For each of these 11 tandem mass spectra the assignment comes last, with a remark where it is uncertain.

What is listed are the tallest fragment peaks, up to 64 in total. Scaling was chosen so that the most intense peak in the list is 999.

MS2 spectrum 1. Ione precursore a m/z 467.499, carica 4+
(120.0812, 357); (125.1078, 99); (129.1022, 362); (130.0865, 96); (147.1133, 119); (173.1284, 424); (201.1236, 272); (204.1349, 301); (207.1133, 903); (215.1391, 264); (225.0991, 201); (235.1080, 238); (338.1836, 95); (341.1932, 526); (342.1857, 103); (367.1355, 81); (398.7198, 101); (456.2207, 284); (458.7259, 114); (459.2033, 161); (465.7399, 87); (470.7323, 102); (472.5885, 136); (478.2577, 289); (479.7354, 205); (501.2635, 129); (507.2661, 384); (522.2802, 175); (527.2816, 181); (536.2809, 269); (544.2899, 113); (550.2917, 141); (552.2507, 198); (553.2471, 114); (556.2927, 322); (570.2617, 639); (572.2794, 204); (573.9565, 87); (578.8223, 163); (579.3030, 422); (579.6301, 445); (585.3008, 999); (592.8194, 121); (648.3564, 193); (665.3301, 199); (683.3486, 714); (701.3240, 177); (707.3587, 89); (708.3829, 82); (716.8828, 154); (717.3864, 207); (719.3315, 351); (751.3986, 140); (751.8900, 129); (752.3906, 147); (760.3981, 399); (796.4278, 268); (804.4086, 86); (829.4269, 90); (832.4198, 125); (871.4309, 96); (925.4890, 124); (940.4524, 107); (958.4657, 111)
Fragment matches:
585.3008 → y15+++
207.1133 → internal SF-CO
683.3486 → y6
570.2617 → y5
341.1932 → y3
173.1284 → a2
760.3981 → y13++
507.2661 → y13+++
129.1022 → y1-H2O
120.0812 → immonium F
556.2927 → y14+++
204.1349 → y2
478.2577 → y12+++
456.2207 → y4
201.1236 → b2
536.2809 → b9++
796.4278 → y7
235.1080 → internal SF
717.3864 → y12++ isotope
572.2794 → b5
225.0991 → internal SH
648.3564 → y11++
527.2816 → y9++
716.8828 → y12++
752.3906 → y13-NH3++ isotope
751.3986 → y13-H2O++
751.8900 → y13-NH3++
832.4198 → b14++
592.8194 → b10++
147.1133 → y1
544.2899 → a5
398.7198 → y7++
130.0865 → y1-NH3
338.1836 → internal SHI
367.1355 → internal NN(+0.98)H
Likeliest peptide: LSFSHIEKEILNN(+0.98)HGK
Probability correct: 0.95
Share of listed intensity explained: 69%; Backbone bonds with an ion: 13 of 15; Measured neutral mass: 1865.967 Da

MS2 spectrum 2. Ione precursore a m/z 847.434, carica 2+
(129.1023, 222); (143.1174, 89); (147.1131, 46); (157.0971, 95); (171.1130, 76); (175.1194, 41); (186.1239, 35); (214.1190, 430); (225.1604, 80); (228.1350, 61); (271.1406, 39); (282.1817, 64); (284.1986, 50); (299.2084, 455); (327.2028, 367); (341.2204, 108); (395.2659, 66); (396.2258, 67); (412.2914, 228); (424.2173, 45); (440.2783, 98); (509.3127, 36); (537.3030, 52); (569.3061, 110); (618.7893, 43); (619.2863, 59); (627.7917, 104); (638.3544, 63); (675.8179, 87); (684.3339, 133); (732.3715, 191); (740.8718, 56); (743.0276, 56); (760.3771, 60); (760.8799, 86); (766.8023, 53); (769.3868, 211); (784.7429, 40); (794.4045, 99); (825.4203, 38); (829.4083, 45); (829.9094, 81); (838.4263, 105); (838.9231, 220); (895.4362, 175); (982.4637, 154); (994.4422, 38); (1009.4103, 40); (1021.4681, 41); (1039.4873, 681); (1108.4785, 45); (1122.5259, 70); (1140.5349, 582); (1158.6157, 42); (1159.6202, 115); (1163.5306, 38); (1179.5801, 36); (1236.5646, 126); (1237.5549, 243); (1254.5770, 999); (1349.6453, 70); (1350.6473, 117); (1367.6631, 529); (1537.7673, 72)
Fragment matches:
1039.4873 → y8
1140.5349 → y9
1367.6631 → y11
299.2084 → a4
214.1190 → b3
327.2028 → b4
129.1023 → a2
838.9231 → parent-NH3++
769.3868 → y13++
732.3715 → y5
895.4362 → y6
982.4637 → y7
684.3339 → y11++
1236.5646 → y10-H2O
569.3061 → y4
341.2204 → internal LLN
838.4263 → parent-H2O++
627.7917 → y10++
157.0971 → b2
143.1174 → internal GL-CO
675.8179 → y11-NH3++
760.8799 → y13-NH3++
171.1130 → internal GL
1537.7673 → y13
1349.6453 → y11-H2O
1122.5259 → y9-H2O
638.3544 → b7-NH3
228.1350 → internal LN
760.3771 → y13-H2O++
619.2863 → y10-H2O++ isotope
740.8718 → y12++
537.3030 → b6-NH3
284.1986 → internal GLL
147.1131 → y1
618.7893 → y10-H2O++
1021.4681 → y8-H2O
186.1239 → a3
Likeliest peptide: GVGLLNTGSYYEH(+57.02)VK
Probability correct: 0.55
Competing matches: GVGLLNTGSYYE(+57.02)HVK 0.15
The peaks do not settle the modification site.
Measured neutral mass: 1692.853 Da

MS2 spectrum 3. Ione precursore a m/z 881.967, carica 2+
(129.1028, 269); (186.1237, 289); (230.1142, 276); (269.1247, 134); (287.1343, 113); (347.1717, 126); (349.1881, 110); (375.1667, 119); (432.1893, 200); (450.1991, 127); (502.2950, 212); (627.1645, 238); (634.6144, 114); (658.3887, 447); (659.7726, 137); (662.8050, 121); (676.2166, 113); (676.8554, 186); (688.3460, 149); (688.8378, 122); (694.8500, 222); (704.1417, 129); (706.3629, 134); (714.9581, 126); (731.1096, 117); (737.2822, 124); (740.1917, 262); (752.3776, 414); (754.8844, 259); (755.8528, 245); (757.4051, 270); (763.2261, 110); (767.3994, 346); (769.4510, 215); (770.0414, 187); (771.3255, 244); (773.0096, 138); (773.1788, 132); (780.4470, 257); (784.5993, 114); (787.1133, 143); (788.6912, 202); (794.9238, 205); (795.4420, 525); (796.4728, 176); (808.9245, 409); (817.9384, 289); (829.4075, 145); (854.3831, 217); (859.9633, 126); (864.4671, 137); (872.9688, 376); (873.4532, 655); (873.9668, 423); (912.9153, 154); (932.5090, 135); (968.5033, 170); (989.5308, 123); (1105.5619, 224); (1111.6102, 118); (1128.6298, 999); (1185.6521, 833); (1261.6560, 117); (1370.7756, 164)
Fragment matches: no ion series assigned
Likeliest peptide: no peptide assigned
Measured neutral mass: 1761.919 Da

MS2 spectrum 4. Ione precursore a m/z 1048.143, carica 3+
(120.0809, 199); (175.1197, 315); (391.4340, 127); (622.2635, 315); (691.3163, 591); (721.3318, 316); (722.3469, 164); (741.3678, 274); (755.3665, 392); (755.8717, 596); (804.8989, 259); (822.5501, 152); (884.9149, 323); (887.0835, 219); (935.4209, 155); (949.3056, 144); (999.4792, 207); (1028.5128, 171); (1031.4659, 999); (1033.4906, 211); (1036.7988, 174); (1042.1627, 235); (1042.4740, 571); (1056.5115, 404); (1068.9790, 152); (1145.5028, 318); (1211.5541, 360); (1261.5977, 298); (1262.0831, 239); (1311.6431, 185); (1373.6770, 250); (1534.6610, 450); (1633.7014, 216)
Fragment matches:
1031.4659 → y8
755.8717 → b12++ isotope
691.3163 → y5
1042.4740 → parent-NH3+++
1534.6610 → y12
1056.5115 → b17++
755.3665 → b12++
1211.5541 → y19++
884.9149 → b14++
1145.5028 → y9
721.3318 → b6
622.2635 → b5
175.1197 → y1
804.8989 → b13++
1042.1627 → parent-H2O+++
1633.7014 → y13
999.4792 → b16++
120.0809 → immonium F
Likeliest peptide: FSSYHVKTAFFH(+57.02)VC(+57.02)TQNPQDSQWDR
Probability correct: 0.20
Competing matches: FSSYHVK(+57.02)TAFFHVC(+57.02)TQNPQDSQWDR 0.20
The peaks do not settle the modification site.
Measured neutral mass: 3141.407 Da

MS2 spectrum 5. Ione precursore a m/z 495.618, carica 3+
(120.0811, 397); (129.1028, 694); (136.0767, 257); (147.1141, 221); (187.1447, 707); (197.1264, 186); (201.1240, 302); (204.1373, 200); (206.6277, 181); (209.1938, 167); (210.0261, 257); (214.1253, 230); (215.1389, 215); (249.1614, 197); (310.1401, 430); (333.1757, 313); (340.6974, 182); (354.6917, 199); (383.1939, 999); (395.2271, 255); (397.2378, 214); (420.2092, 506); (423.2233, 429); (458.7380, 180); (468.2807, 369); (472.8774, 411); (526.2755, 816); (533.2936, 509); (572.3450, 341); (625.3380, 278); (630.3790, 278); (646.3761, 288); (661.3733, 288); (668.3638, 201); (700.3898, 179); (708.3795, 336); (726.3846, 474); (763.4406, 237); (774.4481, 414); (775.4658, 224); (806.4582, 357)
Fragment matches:
526.2755 → b6
129.1028 → y1-H2O
533.2936 → y4
420.2092 → y3
726.3846 → b8
708.3795 → b8-H2O
333.1757 → y2
646.3761 → y5
625.3380 → b7
136.0767 → b3++
147.1141 → y1
354.6917 → b8-H2O++
Likeliest peptide: RGGSPAVTLLISE(+57.02)K
Probability correct: 0.70
Measured neutral mass: 1483.832 Da

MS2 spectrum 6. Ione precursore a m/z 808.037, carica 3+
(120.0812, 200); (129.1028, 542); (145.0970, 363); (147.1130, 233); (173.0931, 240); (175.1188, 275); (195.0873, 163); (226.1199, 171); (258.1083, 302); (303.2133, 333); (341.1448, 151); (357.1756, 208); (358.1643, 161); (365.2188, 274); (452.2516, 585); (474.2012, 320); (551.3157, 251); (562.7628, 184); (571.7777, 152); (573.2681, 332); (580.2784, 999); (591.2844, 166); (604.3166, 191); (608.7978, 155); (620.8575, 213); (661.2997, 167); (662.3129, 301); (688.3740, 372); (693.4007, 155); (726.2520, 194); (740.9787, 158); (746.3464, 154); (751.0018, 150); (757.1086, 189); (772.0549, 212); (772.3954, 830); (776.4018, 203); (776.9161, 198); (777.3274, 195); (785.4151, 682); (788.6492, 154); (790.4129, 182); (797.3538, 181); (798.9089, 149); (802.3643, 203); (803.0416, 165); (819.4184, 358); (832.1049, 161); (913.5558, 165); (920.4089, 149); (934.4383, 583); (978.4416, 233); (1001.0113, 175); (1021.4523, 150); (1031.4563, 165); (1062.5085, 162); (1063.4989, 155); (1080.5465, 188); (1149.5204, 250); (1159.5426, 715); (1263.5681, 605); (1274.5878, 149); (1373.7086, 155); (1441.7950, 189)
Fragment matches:
580.2784 → y9++
1159.5426 → y9
1263.5681 → b10
934.4383 → y7
129.1028 → y1-H2O
145.0970 → a2
819.4184 → y6
303.2133 → y2
1149.5204 → b9
173.0931 → b2
978.4416 → y15++
147.1130 → y1
802.3643 → b13++
120.0812 → immonium F
604.3166 → y4
661.2997 → b5
1062.5085 → y8
341.1448 → internal PQD
1021.4523 → b8
920.4089 → b7
Likeliest peptide: TAFFH(+57.02)VC(+57.02)TQNPQDSQWDRK
Probability correct: 0.90
Share of listed intensity explained: 40%; Backbone bonds with an ion: 13 of 18; Measured neutral mass: 2421.089 Da

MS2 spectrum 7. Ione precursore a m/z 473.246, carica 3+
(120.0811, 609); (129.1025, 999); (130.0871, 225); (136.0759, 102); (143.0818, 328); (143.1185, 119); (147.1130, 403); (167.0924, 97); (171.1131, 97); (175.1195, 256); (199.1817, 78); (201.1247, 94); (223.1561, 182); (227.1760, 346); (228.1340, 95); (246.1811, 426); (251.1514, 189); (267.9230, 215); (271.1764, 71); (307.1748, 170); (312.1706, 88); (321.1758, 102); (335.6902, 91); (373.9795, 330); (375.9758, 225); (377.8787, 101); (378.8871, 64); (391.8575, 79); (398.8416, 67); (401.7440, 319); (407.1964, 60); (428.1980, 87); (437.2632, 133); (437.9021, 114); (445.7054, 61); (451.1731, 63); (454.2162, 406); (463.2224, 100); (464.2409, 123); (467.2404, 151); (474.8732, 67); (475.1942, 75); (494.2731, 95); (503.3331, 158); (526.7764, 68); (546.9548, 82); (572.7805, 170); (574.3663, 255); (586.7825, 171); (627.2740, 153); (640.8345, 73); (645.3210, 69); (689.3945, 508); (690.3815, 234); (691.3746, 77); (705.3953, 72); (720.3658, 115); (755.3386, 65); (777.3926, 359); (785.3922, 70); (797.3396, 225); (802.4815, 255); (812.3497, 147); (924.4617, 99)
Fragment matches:
129.1025 → y1-H2O
120.0811 → immonium F
246.1811 → y2
454.2162 → y7-NH3++
147.1130 → y1
777.3926 → y6
130.0871 → y1-NH3
251.1514 → b2
223.1561 → a2
586.7825 → b9++
467.2404 → parent-H2O+++
321.1758 → b5++
136.0759 → immonium Y
924.4617 → y7
494.2731 → b4
312.1706 → b5-H2O++
640.8345 → y10++
526.7764 → y8++
Likeliest peptide: HLDKFSSYH(+57.02)VK
Probability correct: 0.65
Measured neutral mass: 1416.716 Da

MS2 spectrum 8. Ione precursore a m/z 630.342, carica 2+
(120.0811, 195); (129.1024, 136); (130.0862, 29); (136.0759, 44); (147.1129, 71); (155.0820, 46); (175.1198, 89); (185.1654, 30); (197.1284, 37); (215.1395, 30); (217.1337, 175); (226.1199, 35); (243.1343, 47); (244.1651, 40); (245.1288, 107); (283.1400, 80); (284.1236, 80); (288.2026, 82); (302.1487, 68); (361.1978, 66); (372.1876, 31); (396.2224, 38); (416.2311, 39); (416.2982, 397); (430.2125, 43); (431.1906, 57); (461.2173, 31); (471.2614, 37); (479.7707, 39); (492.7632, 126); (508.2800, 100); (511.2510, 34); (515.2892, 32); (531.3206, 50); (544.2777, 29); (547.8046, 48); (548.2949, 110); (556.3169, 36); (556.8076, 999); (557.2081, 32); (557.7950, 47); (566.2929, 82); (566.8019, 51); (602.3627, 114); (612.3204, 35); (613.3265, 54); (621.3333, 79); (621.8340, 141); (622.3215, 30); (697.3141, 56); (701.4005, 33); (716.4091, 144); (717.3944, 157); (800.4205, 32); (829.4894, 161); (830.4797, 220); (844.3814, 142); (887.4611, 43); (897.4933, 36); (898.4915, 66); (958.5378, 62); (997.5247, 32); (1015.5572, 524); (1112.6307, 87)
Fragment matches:
556.8076 → y10++
1015.5572 → y9
416.2982 → y3
120.0811 → immonium F
217.1337 → a2
829.4894 → y7
716.4091 → y6
844.3814 → b8
621.8340 → parent-NH3++
129.1024 → y1-H2O
602.3627 → y5
548.2949 → y10-NH3++
245.1288 → b2
508.2800 → y9++
284.1236 → internal PGQ(+0.98)
621.3333 → parent-H2O++
147.1129 → y1
302.1487 → b3
958.5378 → y8
431.1906 → b4
531.3206 → y4
547.8046 → y10-H2O++
243.1343 → internal Q(+0.98)L
155.0820 → internal PG
479.7707 → y8++
471.2614 → y8-NH3++
511.2510 → internal PGQ(+0.98)LN
215.1395 → internal Q(+0.98)L-CO
130.0862 → y1-NH3
544.2777 → b5
Likeliest peptide: FPGQ(+0.98)LNADLRK
Probability correct: 0.95
Share of listed intensity explained: 68%; Backbone bonds with an ion: 9 of 10; Measured neutral mass: 1258.669 Da

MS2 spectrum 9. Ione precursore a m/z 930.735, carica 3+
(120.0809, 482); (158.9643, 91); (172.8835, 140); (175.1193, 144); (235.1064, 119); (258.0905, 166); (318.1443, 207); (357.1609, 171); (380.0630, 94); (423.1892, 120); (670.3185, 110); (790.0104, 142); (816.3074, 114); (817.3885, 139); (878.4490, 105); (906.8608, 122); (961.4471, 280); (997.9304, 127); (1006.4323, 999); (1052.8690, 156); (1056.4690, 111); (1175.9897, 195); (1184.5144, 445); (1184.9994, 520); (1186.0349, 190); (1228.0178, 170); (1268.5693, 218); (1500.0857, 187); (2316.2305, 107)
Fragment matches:
1006.4323 → y17++
120.0809 → immonium F
1184.5144 → y20++
961.4471 → y8
1268.5693 → y11
318.1443 → b3-H2O
1175.9897 → y20-NH3++
357.1609 → internal PC(+57.02)V
1228.0178 → y21++
258.0905 → internal PC(+57.02)
175.1193 → y1
817.3885 → y6
997.9304 → y17-NH3++
423.1892 → b4
235.1064 → internal SF
670.3185 → y5
Likeliest peptide: TSFSPC(+57.02)VPQC(+57.02)QTQ(+0.98)GSYGSFTEQHR
Probability correct: 0.30
Competing matches: TSFSPC(+57.02)VPQC(+57.02)Q(+0.98)TQGSYGSFTEQHR 0.30; TSFSPC(+57.02)VPQ(+0.98)C(+57.02)QTQGSYGSFTEQHR 0.30
The peaks do not settle the modification site.
Measured neutral mass: 2789.183 Da

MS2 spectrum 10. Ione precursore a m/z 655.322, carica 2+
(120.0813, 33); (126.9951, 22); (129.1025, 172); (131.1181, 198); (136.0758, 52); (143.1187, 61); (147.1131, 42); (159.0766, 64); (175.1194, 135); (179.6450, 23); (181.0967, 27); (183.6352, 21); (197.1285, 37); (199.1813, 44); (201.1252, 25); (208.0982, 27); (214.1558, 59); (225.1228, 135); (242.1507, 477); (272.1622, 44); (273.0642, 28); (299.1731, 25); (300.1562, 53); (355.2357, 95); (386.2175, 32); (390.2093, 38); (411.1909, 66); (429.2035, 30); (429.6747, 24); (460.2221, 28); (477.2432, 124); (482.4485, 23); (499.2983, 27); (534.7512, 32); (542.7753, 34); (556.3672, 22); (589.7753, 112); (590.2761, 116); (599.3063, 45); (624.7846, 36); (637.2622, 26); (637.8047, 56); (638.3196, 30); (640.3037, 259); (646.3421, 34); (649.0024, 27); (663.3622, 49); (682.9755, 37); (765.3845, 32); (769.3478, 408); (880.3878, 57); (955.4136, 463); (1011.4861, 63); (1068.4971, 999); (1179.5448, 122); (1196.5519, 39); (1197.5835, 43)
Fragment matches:
1068.4971 → y8
242.1507 → b2
955.4136 → y7
769.3478 → y6
640.3037 → y5
225.1228 → b2-NH3
175.1194 → y1
477.2432 → y4
590.2761 → y9-H2O++ isotope
589.7753 → y9-H2O++
355.2357 → b3
214.1558 → a2
300.1562 → internal LE(+57.02)
136.0758 → immonium Y
272.1622 → internal LE(+57.02)-CO
1196.5519 → y9
390.2093 → y3
534.7512 → y8++
Likeliest peptide: IQLE(+57.02)EYSNTR
Probability correct: 0.75
Measured neutral mass: 1308.629 Da

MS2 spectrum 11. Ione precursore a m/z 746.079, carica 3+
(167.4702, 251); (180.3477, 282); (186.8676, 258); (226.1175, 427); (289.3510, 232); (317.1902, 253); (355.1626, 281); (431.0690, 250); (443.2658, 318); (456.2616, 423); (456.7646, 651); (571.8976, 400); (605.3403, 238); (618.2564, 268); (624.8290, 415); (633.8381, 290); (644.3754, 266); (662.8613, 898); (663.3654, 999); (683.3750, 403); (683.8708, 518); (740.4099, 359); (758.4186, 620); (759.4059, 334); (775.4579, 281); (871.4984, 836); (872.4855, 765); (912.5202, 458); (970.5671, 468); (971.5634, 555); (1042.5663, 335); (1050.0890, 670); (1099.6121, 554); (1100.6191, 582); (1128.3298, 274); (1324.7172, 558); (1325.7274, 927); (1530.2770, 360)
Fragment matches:
663.3654 → y11++ isotope
662.8613 → y11++
871.4984 → y7
1050.0890 → y18++
456.7646 → b8++
758.4186 → y6
1100.6191 → y9 isotope
1324.7172 → y11
971.5634 → y8 isotope
1099.6121 → y9
683.8708 → b12++ isotope
970.5671 → y8
912.5202 → b8
226.1175 → internal PQ
624.8290 → b11-H2O++
683.3750 → b12++
740.4099 → parent-NH3+++
633.8381 → b11++
355.1626 → internal PQE
644.3754 → y5
605.3403 → y10-H2O++
Likeliest peptide: HPIKHQ(+0.98)GLPQEVLNENLLR
Probability correct: 0.75
Competing matches: HPIKHQGLPQ(+0.98)EVLNENLLR 0.05
The peaks do not settle the modification site.
Measured neutral mass: 2235.215 Da

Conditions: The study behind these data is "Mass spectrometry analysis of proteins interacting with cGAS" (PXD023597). Sample species: Homo sapiens. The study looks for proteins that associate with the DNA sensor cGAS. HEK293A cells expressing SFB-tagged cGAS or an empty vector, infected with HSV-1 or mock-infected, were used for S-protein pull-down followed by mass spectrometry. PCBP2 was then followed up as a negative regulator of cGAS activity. Sample conditions: strain: HEK293A; material: cell lysate immunoprecipitate; extract: S-protein agarose pull-down, SDS-PAGE gel slices, trypsin digest. Digestion of the proteins employed trypsin. Instrument: LTQ Orbitrap Elite (fragmentation by HCD).